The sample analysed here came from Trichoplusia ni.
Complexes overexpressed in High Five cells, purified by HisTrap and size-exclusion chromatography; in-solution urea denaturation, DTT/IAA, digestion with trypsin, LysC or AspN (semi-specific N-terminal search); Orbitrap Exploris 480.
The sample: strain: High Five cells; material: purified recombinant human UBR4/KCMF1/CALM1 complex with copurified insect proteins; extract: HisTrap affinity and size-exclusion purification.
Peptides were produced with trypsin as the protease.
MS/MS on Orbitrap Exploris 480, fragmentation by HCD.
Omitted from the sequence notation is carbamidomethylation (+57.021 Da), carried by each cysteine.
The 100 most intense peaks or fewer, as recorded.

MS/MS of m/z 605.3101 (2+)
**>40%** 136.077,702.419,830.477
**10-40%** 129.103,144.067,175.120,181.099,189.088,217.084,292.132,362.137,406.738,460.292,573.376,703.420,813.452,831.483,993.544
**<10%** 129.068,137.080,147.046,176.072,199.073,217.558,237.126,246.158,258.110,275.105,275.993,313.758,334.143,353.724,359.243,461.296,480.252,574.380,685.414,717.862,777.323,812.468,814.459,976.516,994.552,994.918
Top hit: DTYQELTLAR
How sure: 99%
PTMs: none; Error: +1.6 ppm; Intensity explained: 84%; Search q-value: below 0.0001; Source protein: Kinesin-like protein (LOC113504608, A0A7E5WR31); Species: Trichoplusia ni; Order not shown by the fragments: D1-T2
Fragment assignments: 175.120 y1, 246.158 y2, 359.243 y3, 460.292 y4, 573.376 y5, 702.419 y6, 830.477 y7, 993.544 y8, 217.084 b2, 812.468 y7-H2O, 813.452 y7-NH3, 406.738 y7-H2O²⁺, 976.516 y8-NH3, 199.073 b2-H2O, 362.137 b3-H2O, 189.088 a2, 258.110 QE internal, 292.132 YQ internal, 136.077 Imm-Y, 137.080 Imm-Y iso1, 461.296 y4 iso1, 574.380 y5 iso1, 703.420 y6 iso1, 814.459 y7-NH3 iso1, 831.483 y7 iso1, 994.552 y8 iso1